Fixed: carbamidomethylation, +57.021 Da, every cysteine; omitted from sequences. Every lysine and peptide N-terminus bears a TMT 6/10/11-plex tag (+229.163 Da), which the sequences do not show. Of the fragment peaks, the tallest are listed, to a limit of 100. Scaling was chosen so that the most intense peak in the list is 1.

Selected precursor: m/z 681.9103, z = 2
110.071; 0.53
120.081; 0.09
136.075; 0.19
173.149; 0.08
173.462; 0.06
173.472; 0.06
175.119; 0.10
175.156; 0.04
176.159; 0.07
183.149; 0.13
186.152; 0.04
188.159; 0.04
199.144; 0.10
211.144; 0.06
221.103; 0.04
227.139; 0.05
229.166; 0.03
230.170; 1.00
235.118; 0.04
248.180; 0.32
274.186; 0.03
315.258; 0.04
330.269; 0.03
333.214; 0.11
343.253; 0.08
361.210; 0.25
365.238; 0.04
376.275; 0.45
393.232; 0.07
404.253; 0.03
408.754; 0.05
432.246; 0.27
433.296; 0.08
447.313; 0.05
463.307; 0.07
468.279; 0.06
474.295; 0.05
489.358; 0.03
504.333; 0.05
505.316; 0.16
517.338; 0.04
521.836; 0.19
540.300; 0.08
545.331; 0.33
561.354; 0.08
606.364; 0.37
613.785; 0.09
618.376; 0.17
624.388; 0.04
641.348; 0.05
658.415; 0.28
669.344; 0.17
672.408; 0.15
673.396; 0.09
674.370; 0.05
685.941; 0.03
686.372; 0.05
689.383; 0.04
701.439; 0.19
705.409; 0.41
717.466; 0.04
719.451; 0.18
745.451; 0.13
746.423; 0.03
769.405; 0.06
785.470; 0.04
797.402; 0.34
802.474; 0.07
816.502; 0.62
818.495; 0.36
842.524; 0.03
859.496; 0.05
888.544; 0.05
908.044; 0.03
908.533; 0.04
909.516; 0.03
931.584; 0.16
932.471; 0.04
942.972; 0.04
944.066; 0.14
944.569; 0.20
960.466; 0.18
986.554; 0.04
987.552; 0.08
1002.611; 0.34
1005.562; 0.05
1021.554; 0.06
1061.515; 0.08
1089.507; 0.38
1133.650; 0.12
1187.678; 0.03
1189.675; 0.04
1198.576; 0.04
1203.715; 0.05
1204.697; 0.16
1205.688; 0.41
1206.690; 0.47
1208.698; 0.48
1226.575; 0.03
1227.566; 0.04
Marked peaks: cleaved tag at 230.170 | y1 at 376.275 | y5 at 705.409 | y6 at 818.495 | y8 at 1002.611 | b3 at 545.331 | b4 at 658.415 | b2 at 432.246 | b1 at 361.210 | y4 at 618.376 | y7 at 931.584 | b5 at 745.451 | a1 at 333.214 | p-NH3++ at 673.396 | b8 at 987.552 | y3 at 561.354 | b6 at 802.474 | y2 at 504.333 | b7 at 859.496 | a3 at 517.338 | a2 at 404.253
Proposed sequence: MALLSGGQK (99%)
Modifications: only the fixed ones
Theoretical neutral mass: 1361.8107 Da
Error: -3.4 ppm
Intensity explained: 35%
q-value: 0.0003
Protein's organism: Chaetomium thermophilum
Measured neutral mass: 1361.806 Da

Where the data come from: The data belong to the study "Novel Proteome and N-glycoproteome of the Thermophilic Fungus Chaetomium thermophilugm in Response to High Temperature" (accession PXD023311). Sample: Thermochaetoides thermophila. The sample: strain: CGMCC 3.17990; material: mycelium; medium: CCM medium; time: 3 days growth; temperature: 30, 50 and 55 °C mixed in one TMT set; fraction: 12. Cleavage enzyme: trypsin. Instrument: Q Exactive Plus (fragmentation by HCD).